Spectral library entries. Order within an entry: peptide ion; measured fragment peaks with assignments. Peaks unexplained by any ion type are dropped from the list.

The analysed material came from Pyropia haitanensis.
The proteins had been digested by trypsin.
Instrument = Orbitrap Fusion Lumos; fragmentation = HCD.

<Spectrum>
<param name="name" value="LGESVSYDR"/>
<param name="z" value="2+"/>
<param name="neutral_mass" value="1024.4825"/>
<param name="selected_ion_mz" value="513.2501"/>
<masses>136.075 171.113 175.119 540.242 639.309 726.348 855.401 912.413</masses>
<heights>226 188 133 560 364 630 281 999</heights>
<annotation>"immonium Y" "b2" "y1" "y4" "y5" "y6" "y7" "y8"</annotation>
</Spectrum>
ID confidence: near certain, 99%

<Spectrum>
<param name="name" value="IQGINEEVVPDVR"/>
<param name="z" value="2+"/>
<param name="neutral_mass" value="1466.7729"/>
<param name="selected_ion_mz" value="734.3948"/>
<masses>175.120 242.149 274.188 299.174 486.269 813.458 942.490 1056.549 1226.646</masses>
<heights>290 405 919 325 522 313 381 999 871</heights>
<annotation>"y1" "b2" "y2" "b3" "y4" "y7" "y8" "y9" "y11"</annotation>
</Spectrum>
ID confidence: near certain, 99%

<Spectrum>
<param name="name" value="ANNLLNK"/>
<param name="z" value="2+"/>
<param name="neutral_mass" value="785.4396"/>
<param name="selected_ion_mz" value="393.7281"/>
<masses>86.096 87.055 129.102 130.086 147.112 158.092 169.061 186.087 200.139 228.134 229.093 243.145 244.130 261.156 283.104 300.131 341.216 342.181 357.216 374.241 487.326 584.340 601.369 698.389 715.414</masses>
<heights>166 81 551 157 324 87 401 559 289 338 188 90 283 999 181 169 172 186 88 554 228 122 312 104 145</heights>
<annotation>"immonium L/I" "immonium N" "y1-H2O" "y1-NH3" "y1" "a2" "b2-NH3" "b2" "internal NL-CO" "internal NL" "internal NN" "y2-H2O" "y2-NH3" "y2" "b3-NH3" "b3" "internal NLL" "internal NNL" "y3-NH3" "y3" "y4" "y5-NH3" "y5" "y6-NH3" "y6"</annotation>
</Spectrum>
ID confidence: near certain, 99%